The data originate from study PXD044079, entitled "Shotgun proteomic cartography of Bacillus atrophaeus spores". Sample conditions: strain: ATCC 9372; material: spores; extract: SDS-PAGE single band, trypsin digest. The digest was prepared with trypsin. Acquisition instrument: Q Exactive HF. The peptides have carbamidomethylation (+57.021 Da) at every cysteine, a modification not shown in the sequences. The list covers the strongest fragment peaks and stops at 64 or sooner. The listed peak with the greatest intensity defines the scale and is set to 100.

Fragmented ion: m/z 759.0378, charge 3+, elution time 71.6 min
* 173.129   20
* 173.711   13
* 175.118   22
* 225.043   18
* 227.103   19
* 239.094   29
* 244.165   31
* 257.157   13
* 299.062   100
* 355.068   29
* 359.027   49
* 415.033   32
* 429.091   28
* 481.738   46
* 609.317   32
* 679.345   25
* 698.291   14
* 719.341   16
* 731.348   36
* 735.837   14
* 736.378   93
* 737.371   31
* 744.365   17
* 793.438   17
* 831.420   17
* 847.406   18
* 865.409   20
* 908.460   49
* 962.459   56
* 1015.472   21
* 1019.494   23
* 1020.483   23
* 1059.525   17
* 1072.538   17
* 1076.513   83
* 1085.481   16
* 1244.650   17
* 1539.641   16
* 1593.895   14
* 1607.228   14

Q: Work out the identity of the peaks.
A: 175.118 (y1 +R); 679.345 (y6); 736.378 (y7 +G); 865.409 (y8 +E); 962.459 (y9 +P); 481.738 (y9 2+); 1019.494 (y10 +G); 1076.513 (y11 +G); 609.317 (b5); 793.438 (b7 +LA); 908.460 (b8 +D); 257.157 (y2-NH3); 719.341 (y7-NH3); 847.406 (y8-H2O); 227.103 (int PE)

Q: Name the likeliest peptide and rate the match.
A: LVHQMLADYQGGPEGGQGYVR (99%)